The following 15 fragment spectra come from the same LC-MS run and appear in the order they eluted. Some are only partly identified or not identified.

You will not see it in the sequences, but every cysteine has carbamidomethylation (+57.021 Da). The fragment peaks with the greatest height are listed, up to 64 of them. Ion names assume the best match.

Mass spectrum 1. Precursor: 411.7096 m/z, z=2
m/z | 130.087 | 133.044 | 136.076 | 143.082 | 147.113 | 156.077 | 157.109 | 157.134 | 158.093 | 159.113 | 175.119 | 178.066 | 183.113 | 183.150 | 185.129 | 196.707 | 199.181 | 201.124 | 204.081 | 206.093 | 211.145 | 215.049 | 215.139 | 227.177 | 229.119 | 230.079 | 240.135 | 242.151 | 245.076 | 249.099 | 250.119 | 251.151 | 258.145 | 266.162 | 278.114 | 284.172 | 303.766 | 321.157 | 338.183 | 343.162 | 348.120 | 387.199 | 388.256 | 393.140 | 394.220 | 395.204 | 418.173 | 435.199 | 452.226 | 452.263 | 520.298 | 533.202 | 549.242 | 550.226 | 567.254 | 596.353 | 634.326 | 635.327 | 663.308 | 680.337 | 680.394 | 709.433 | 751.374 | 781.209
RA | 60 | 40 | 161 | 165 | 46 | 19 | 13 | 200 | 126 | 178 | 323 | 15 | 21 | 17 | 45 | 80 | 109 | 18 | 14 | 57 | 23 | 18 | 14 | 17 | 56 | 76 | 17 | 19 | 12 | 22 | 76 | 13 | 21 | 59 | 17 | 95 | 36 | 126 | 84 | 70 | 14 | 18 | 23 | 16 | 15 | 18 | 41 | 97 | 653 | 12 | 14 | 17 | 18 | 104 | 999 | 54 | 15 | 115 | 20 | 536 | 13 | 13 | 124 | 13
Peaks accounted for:
  175.119 y1
  338.183 y2
  452.226 y3
  567.254 y4
  680.337 y5
  751.374 y6
  143.082 b2
  157.109 y1-H2O
  158.093 y1-NH3
  321.157 y2-NH3
  435.199 y3-NH3
  549.242 y4-H2O
  550.226 y4-NH3
  663.308 y5-NH3
  157.134 internal AI-CO
  185.129 internal AI
  201.124 internal ID-CO
  229.119 internal ID
  230.079 internal DN
  250.119 internal NY-CO
  278.114 internal NY
  343.162 internal IDN
  393.140 internal DNY
  136.076 imm(Y)
Peptide: AAIDNYR - 99%
Elemental formula: C35H55N11O12 | Calculated mass: 821.4032 Da | Precursor mass error: +1.8 ppm | Explained intensity: 74% | From protein: Tenascin (TNC, A0A3Q2HD92) | Order not shown by the fragments: none

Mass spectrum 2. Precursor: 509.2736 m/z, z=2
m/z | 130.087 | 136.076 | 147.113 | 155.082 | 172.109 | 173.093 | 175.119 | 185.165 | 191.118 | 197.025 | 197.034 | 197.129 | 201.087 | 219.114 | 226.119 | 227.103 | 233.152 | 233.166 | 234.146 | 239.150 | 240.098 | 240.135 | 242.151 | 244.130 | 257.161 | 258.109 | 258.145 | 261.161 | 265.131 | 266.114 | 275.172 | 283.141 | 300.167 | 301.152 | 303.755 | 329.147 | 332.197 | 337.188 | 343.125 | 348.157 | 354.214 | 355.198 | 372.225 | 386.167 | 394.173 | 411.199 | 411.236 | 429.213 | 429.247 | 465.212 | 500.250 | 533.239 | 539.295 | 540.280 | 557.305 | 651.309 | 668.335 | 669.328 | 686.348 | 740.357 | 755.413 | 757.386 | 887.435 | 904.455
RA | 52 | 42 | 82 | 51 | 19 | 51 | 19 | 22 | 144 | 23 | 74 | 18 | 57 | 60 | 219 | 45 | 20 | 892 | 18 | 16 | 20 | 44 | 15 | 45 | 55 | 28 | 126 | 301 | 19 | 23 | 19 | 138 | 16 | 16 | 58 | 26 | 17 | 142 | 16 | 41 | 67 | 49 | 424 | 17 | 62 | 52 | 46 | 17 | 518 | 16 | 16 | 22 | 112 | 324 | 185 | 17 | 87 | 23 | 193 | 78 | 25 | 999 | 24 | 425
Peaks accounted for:
  147.113 y1
  275.172 y2
  372.225 y3
  429.247 y4
  557.305 y5
  686.348 y6
  757.386 y7
  904.455 y8
  261.161 b2
  332.197 b3
  130.087 y1-NH3
  257.161 y2-H2O
  258.145 y2-NH3
  354.214 y3-H2O
  355.198 y3-NH3
  411.236 y4-H2O
  540.280 y5-NH3
  668.335 y6-H2O
  669.328 y6-NH3
  740.357 y7-NH3
  887.435 y8-NH3
  233.166 a2
  155.082 internal GP
  173.093 internal AE-CO
  191.118 internal FA-CO
  201.087 internal AE
  219.114 internal FA
  226.119 internal PQ
  240.098 internal EQ-H2O
  258.109 internal EQ
  283.141 internal QGP
  329.147 internal AEQ
  348.157 internal FAE
  386.167 internal AEQG
  411.199 internal QGPQ
Peptide: IFAEQGPQK - 99%
Elemental formula: C46H72N12O14 | Calculated mass: 1016.5291 Da | Precursor mass error: +3.5 ppm | Explained intensity: 86% | From protein: Tenascin (TNC, A0A3Q2HD92) | Order not shown by the fragments: none

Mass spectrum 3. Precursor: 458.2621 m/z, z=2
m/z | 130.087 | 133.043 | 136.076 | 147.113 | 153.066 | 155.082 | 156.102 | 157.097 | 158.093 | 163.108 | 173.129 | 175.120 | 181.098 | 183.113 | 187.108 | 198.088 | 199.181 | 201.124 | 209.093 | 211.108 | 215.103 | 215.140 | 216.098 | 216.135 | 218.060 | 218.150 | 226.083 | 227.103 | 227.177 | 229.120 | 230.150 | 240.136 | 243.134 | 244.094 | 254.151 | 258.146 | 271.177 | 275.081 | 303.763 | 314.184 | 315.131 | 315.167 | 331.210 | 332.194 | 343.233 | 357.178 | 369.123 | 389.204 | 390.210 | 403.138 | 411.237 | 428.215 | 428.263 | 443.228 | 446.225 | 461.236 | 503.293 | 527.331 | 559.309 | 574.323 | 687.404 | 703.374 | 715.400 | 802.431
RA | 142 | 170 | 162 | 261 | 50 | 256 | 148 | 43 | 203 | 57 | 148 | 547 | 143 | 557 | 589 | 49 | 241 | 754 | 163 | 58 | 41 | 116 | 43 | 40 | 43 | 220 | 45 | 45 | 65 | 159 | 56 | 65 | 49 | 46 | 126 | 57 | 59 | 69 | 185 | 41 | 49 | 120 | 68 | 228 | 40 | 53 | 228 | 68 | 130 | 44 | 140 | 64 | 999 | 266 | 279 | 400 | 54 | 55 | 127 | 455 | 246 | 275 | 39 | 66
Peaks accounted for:
  147.113 y1
  218.150 y2
  332.194 y3
  461.236 y4
  574.323 y5
  687.404 y6
  229.120 b2
  130.087 y1-NH3
  314.184 y3-H2O
  315.167 y3-NH3
  443.228 y4-H2O
  211.108 b2-H2O
  201.124 a2
  315.131 internal ENA
  357.178 internal IEN
  428.215 internal IENA
Peptide: EVLIENAK - 99%
Elemental formula: C40H70N10O14 | Calculated mass: 914.5073 Da | Precursor mass error: +2.6 ppm | Explained intensity: 33% | From protein: S-methyl-5'-thioadenosine phosphorylase (LOC100065392, A0A3Q2KL85) | Order not shown by the fragments: E1-V2

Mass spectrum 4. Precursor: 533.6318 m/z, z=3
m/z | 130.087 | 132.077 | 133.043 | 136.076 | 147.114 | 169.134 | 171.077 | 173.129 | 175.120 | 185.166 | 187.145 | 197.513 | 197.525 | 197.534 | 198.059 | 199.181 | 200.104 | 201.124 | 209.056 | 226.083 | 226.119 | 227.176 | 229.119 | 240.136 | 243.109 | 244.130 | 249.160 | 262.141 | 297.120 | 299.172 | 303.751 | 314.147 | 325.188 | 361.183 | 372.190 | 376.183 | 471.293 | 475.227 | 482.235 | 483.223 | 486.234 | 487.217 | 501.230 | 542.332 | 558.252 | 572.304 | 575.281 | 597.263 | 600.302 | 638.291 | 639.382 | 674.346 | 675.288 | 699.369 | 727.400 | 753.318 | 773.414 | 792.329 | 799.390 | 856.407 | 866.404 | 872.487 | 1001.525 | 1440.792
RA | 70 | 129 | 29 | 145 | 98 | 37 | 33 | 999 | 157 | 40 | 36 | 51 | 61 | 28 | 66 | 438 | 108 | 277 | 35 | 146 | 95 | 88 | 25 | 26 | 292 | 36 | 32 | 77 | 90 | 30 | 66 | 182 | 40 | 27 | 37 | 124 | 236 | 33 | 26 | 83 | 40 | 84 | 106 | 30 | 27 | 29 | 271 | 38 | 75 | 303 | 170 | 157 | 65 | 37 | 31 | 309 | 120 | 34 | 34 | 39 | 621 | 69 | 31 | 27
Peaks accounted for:
  147.114 y1
  262.141 y2
  376.183 y3
  575.281 y5
  674.346 y6
  773.414 y7
  872.487 y8
  1001.525 y9
  227.176 b2
  727.400 b7
  130.087 y1-NH3
  244.130 y2-H2O
  486.234 y4-H2O
  487.217 y4-NH3
  558.252 y5-NH3
  199.181 a2
  299.172 internal VAQ
  314.147 internal AQN
  372.190 internal AGDK
Peptide: IIAGDKEVVVAQNDK - 99%
Elemental formula: C69H119N19O24 | Calculated mass: 1597.8675 Da | Precursor mass error: +3.8 ppm | Explained intensity: 27% | From protein: Protein transport protein Sec31A (SEC31A, F6Q3I9) | Order not shown by the fragments: A3-K6, A11-Q12
Probable second peptide in the scan: TVIDYNGER (2+, m/z 533.76): y1 175.120, b2 201.124, y3 361.183, y4 475.227, y5 638.291, y6 753.318, y7 866.404

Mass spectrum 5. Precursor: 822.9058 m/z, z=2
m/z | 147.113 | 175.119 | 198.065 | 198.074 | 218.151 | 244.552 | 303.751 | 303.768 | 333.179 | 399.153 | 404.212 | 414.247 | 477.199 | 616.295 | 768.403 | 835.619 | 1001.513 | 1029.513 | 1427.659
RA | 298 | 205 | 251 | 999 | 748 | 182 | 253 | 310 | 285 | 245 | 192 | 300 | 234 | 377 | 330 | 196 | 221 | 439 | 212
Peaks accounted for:
  147.113 y1
  218.151 y2
  333.179 y3
  404.212 y4
  616.295 y6
  414.247 b4
  768.403 b8
  1029.513 b10
  1427.659 b14
  1001.513 a10
  399.153 internal PDAD
Peptide: GTVRPAADFNPDADAK - 90%
Elemental formula: C70H109N21O25 | Calculated mass: 1643.7903 Da | Precursor mass error: +4.1 ppm | Explained intensity: 58% | From protein: Annexin (ANXA6, F6W787) | Order not shown by the fragments: G1-R4, P5-D8, F9-N10, P11-D12

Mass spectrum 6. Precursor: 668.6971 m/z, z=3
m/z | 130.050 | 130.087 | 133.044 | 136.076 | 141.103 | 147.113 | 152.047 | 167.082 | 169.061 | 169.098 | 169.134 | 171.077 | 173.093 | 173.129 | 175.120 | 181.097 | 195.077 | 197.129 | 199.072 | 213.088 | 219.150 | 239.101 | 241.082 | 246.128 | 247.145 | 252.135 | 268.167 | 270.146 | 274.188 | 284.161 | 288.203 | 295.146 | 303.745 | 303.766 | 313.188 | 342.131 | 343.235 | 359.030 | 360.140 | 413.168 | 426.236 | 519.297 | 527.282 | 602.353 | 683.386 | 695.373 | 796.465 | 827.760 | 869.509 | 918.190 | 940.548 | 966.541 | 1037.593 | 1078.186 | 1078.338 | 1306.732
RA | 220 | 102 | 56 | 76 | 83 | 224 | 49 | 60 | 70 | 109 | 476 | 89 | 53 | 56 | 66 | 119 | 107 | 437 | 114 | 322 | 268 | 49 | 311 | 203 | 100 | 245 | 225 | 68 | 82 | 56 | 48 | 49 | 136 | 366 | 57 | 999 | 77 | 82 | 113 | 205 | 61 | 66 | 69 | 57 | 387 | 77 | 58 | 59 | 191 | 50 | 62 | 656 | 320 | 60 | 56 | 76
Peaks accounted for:
  147.113 y1
  343.235 y3
  869.509 y8
  940.548 y9
  1037.593 y10
  519.297 y10 2+
  1306.732 y13
  130.050 b1
  360.140 b3
  130.087 y1-NH3
  241.082 b2-H2O
  342.131 b3-H2O
  413.168 b4-H2O
  252.135 internal TAP-H2O
  268.167 internal APV
  270.146 internal TAP
  426.236 internal PAEK
  527.282 internal PAEKT
Peptide: (ac)-SETAPVAPTAPAPAEKTPVK - 90%
Elemental formula: C89H146N22O30 | Calculated mass: 2003.0575 Da | Precursor mass error: +6.0 ppm | Explained intensity: 41% | From protein: H1.3 linker histone, cluster member (H1-2, F6S2F8) | Order not shown by the fragments: E2-T3, A4-A7, P8-A10, P13-T17, P18-V19

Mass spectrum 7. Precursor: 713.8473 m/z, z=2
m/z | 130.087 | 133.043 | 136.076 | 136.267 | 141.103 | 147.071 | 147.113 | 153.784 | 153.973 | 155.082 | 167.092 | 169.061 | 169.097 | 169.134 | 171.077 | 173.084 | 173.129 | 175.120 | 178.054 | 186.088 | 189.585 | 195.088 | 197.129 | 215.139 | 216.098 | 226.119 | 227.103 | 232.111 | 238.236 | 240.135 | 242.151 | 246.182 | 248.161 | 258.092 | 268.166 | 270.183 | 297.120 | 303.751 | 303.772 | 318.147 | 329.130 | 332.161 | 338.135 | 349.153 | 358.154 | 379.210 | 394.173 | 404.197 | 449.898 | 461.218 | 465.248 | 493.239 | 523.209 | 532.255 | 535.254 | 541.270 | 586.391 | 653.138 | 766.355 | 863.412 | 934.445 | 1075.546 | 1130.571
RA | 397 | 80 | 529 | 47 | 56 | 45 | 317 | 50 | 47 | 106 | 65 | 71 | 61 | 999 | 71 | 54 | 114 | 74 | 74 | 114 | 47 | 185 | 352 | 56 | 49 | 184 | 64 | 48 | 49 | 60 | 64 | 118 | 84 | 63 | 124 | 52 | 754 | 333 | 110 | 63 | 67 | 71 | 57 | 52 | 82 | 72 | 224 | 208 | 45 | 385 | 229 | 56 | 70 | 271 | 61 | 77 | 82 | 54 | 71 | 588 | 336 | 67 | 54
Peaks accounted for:
  147.113 y1
  404.197 y3
  461.218 y4
  532.255 y5
  766.355 y7
  863.412 y8
  934.445 y9
  1130.571 y11
  169.061 b2
  297.120 b3
  394.173 b4
  493.239 b5
  130.087 y1-NH3
  465.248 a5
  141.103 internal AP-CO
  155.082 internal GP
  169.097 internal AP
  169.134 internal PV-CO
  186.088 internal GQ
  197.129 internal PV
  226.119 internal QP
  240.135 internal APA
  258.092 internal PC
  268.166 internal PVA
  332.161 internal PAY
  133.043 imm(C(cam))
  136.076 imm(Y)
Peptide: (pyro)-QGQPVAPAYAGPCK - 99%
Elemental formula: C63H95N17O19S | Calculated mass: 1425.6711 Da | Precursor mass error: +6.3 ppm | Explained intensity: 71% | From protein: Inositol-3-phosphate synthase 1 (ISYNA1, H9H004) | Order not shown by the fragments: Q1-G2, A8-Y9, P12-C13

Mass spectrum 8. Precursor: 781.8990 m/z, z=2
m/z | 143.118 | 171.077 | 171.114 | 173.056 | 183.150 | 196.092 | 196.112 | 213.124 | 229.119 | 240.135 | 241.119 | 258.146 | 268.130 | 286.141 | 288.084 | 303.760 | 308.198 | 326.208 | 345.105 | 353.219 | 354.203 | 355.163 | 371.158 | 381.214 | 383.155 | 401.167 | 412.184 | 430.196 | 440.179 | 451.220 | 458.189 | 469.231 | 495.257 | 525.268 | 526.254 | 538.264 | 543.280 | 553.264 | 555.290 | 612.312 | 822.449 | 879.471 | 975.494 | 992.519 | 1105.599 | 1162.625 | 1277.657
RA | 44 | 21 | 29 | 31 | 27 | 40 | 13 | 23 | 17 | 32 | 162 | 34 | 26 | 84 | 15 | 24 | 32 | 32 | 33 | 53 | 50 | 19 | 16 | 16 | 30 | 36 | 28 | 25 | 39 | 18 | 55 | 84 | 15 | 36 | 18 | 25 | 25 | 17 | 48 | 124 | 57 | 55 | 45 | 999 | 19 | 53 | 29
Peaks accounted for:
  992.519 y8
  1105.599 y9
  173.056 b2
  371.158 b4
  458.189 b5
  171.114 y2-H2O
  440.179 b5-H2O
  553.264 b6-H2O
  430.196 a5
  268.130 internal TPS-H2O
  286.141 internal TPS
Peptide: DGTPSLFDWLLELG - 80%

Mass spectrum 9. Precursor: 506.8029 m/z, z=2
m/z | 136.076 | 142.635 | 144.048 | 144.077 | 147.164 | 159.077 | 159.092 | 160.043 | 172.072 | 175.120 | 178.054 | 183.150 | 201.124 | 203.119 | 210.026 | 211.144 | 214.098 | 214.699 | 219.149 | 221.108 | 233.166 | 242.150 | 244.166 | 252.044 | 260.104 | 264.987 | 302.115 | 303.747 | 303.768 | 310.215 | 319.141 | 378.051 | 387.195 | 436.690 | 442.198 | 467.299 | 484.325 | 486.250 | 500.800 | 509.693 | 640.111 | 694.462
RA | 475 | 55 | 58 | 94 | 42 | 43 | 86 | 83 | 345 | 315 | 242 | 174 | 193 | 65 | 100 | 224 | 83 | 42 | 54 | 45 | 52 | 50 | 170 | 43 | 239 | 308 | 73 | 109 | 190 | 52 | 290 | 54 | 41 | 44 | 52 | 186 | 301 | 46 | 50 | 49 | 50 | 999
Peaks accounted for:
  175.120 y1
  484.325 y4
  694.462 y6
  172.072 b2
  319.141 b3
  467.299 y4-NH3
  302.115 b3-NH3
  144.077 a2
  183.150 internal PL-CO
  211.144 internal PL
  310.215 internal PLV
Peptide: NGFPLPLVR - 95%
Elemental formula: C48H77N13O11 | Calculated mass: 1011.5866 Da | Precursor mass error: +4.6 ppm | Explained intensity: 49% | From protein: Lactoperoxidase (EPX, F6RBT1) | Order not shown by the fragments: N1-G2, P4-L5, P6-V8

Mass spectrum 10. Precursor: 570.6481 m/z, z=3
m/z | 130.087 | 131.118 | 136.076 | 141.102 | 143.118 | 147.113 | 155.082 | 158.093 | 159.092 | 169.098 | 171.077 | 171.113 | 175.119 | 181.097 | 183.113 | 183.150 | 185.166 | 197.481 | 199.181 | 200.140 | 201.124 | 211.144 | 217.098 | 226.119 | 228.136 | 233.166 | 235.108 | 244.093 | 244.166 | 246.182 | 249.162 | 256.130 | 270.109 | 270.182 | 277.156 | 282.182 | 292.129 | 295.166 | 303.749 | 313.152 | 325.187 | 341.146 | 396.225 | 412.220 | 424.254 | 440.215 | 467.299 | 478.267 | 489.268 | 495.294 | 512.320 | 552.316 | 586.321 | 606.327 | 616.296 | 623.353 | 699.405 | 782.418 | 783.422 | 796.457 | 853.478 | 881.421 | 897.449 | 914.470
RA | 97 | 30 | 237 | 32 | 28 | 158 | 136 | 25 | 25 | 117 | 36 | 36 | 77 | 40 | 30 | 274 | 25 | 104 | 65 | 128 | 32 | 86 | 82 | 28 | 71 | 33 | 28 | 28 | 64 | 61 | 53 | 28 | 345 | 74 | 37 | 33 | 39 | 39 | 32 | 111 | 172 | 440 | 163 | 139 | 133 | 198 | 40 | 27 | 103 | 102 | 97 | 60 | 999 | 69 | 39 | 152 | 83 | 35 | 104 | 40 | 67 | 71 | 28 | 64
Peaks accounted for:
  147.113 y1
  246.182 y2
  489.268 y5
  586.321 y6
  699.405 y7
  796.457 y8
  853.478 y9
  169.098 b2
  282.182 b3
  396.225 b4
  495.294 b5
  623.353 b6
  914.470 b9
  130.087 y1-NH3
  478.267 b5-NH3
  606.327 b6-NH3
  897.449 b9-NH3
  141.102 a2
  467.299 a5
  244.093 internal GDA
  270.109 internal PGD
  292.129 internal FSG
  325.187 internal PLN
  341.146 internal PGDA
  424.254 internal PLNV
  440.215 internal PGDAV
  552.316 internal PLNVQ
Peptide: APLNVQFSGPLPGDAVK - 99%
Elemental formula: C78H124N20O23 | Calculated mass: 1708.9148 Da | Precursor mass error: +4.5 ppm | Explained intensity: 60% | From protein: Filamin B (FLNB, A0A5F5PVA4) | Order not shown by the fragments: A1-P2, F7-S8, G13-A15

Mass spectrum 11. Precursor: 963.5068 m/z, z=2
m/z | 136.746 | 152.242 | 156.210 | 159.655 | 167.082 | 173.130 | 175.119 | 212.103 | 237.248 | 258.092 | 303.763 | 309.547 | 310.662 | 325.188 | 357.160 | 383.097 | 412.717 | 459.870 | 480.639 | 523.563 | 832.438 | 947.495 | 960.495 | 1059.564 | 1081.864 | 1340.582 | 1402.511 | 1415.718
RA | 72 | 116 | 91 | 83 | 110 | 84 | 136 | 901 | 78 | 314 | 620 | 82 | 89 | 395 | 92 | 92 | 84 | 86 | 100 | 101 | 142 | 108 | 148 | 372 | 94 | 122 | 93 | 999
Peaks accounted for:
  175.119 y1
  832.438 y8
  960.495 y9
  1059.564 y10
  1415.718 y13
  325.188 internal PNL
  357.160 internal PCV
Peptide: VSPNLPCVVQEGAVVMAR - 90%
Elemental formula: C82H140N24O25S2 | Calculated mass: 1924.9863 Da | Precursor mass error: +6.6 ppm | Explained intensity: 39% | From protein: Pyrroline-5-carboxylate reductase (PYCR3, F6UGK7) | Order not shown by the fragments: V1-L5, P6-V8, E11-A17

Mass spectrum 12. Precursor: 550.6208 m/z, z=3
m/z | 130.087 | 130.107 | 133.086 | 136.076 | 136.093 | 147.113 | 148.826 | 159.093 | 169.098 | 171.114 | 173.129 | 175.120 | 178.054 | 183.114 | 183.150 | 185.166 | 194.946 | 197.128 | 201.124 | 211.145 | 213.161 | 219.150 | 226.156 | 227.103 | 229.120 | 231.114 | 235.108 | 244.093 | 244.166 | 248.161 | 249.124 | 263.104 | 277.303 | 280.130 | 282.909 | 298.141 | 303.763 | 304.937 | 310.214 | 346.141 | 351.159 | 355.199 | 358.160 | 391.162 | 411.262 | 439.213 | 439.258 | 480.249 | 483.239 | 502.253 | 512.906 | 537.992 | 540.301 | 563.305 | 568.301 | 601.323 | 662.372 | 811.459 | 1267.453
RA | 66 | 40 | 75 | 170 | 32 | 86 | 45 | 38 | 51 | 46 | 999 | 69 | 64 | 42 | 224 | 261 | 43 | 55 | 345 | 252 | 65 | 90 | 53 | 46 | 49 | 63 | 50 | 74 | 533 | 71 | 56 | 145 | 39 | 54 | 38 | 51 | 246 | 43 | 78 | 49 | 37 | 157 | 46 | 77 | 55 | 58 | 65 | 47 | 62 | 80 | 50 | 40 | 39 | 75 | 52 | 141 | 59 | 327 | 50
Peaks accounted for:
  147.113 y1
  244.166 y2
  502.253 y4
  601.323 y5
  811.459 y7
  201.124 b2
  130.087 y1-NH3
  226.156 y2-H2O
  355.199 y3-H2O
  183.114 b2-H2O
  173.129 a2
  183.150 internal PL-CO
  185.166 internal LV-CO
  211.145 internal PL
  213.161 internal LV
  227.103 internal EP
  229.120 internal VE
  231.114 internal FT-H2O
  235.108 internal FD-CO
  244.093 internal DQ
  249.124 internal FT
  263.104 internal FD
  310.214 internal PLV
  358.160 internal VEE
  391.162 internal FDQ
  411.262 internal TPLV
  439.258 internal PLVE
  568.301 internal PLVEE
Peptide: TVFDQFTPLVEEPK - 90%
Elemental formula: C77H116N16O24 | Calculated mass: 1648.8348 Da | Precursor mass error: +3.5 ppm | Explained intensity: 70% | From protein: Albumin (ALB, P35747) | Order not shown by the fragments: T1-V2, F3-T7, P8-L9

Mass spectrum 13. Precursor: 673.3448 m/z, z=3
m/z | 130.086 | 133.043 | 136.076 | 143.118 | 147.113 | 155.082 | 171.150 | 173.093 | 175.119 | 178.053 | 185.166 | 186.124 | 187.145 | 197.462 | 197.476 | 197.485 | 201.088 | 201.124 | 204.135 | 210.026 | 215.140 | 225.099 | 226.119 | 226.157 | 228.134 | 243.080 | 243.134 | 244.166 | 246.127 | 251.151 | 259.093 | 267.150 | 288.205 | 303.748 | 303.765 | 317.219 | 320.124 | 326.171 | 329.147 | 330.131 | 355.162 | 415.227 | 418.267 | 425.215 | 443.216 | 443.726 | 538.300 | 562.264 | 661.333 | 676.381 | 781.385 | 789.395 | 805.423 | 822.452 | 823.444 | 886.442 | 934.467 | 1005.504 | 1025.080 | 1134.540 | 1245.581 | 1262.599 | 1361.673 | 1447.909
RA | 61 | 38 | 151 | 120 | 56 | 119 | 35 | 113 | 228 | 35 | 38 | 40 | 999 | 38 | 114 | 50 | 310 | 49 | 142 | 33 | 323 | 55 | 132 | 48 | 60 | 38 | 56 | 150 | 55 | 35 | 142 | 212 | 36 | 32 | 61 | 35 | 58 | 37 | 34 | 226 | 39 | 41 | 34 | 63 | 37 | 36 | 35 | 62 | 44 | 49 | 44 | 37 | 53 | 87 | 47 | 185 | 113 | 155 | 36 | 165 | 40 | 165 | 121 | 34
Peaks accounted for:
  175.119 y1
  288.205 y2
  676.381 y5
  805.423 y6
  934.467 y7
  1005.504 y8
  1134.540 y9
  1262.599 y10
  1361.673 y11
  215.140 b2
  1245.581 y10-NH3
  187.145 a2
  329.147 internal QEA
  330.131 internal AEE
  443.216 internal LAEE
Peptide: TLAEELVQEAEEEKMIR - 99%
Elemental formula: C85H144N22O32S | Calculated mass: 2017.0038 Da | Precursor mass error: +4.4 ppm | Explained intensity: 43% | From protein: Olfactomedin like 1 (OLFML1, F6QLR9) | Order not shown by the fragments: T1-L2, A3-L6, E13-M15

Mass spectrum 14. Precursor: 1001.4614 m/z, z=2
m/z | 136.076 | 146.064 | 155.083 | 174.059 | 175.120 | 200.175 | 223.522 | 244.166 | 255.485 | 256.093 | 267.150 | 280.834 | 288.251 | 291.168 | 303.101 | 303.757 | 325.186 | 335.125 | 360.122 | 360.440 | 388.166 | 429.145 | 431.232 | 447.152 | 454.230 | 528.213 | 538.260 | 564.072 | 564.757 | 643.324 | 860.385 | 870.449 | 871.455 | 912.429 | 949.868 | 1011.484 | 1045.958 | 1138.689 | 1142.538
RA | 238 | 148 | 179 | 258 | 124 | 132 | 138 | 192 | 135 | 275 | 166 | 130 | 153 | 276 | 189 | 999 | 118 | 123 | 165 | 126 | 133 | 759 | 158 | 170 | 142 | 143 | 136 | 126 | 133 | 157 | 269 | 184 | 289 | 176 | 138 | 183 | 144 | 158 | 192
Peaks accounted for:
  291.168 y3
  454.230 y4
  912.429 y8
  1011.484 y9
  1142.538 y10
  174.059 b1
  303.101 b2
  360.122 b3
  447.152 b4
  860.385 b8
  429.145 b4-H2O
  528.213 b5-H2O
  146.064 a1
  388.166 internal CNL
  136.076 imm(Y)
Peptide: (ac)-MEGSVSNLMVCNLAYSGK - 99%
Elemental formula: C83H136N22O29S3 | Calculated mass: 2000.9006 Da | Precursor mass error: +3.8 ppm | Explained intensity: 43% | From protein: 26S proteasome non-ATPase regulatory subunit 10 (PSMD10, F6V2T7) | Order not shown by the fragments: V5-L8, C11-A14, S16-K18

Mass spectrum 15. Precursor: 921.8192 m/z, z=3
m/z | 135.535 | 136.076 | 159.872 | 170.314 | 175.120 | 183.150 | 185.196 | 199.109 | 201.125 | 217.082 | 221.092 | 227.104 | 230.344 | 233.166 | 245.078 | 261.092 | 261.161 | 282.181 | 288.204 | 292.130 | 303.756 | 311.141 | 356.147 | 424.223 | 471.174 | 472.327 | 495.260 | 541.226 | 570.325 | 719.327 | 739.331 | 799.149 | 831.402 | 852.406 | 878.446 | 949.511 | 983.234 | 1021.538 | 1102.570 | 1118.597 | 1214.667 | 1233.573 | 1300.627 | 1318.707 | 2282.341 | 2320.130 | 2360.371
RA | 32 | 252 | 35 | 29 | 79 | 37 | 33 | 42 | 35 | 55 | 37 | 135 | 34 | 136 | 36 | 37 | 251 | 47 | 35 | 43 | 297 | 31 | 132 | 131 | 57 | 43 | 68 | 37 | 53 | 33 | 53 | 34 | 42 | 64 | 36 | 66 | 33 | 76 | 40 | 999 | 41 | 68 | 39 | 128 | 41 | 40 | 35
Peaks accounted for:
  175.120 y1
  288.204 y2
  472.327 y4
  1021.538 y9
  1118.597 y10
  1318.707 y12
  261.161 b2
  424.223 b3
  495.260 b4
  878.446 b9
  1233.573 b12
  1214.667 y11-NH3
  233.166 a2
  199.109 internal PT
  201.125 internal SL
  227.104 internal PE
  311.141 internal FY
  356.147 internal PEE
  136.076 imm(Y)
Peptide: LFYAPTAGGPEELVSLPGNTNYAILR - 90%
Elemental formula: C127H195N31O38 | Calculated mass: 2762.4279 Da | Precursor mass error: +2.8 ppm | Explained intensity: 66% | From protein: Collagen alpha-1(XII) chain (COL12A1, A0A3Q2HPX3) | Order not shown by the fragments: L1-F2, P5-G9, P10-E12, L13-V14, S15-L16, G18-Y22, A23-I24

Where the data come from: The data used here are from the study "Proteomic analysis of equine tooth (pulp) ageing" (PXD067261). Source organism: Equus caballus. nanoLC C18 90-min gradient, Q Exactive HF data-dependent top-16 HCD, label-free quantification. Experimental condition: material: dental pulp of cheek tooth; extract: guanidine hydrochloride extract. Proteins were digested with trypsin. The data come from Q Exactive HF.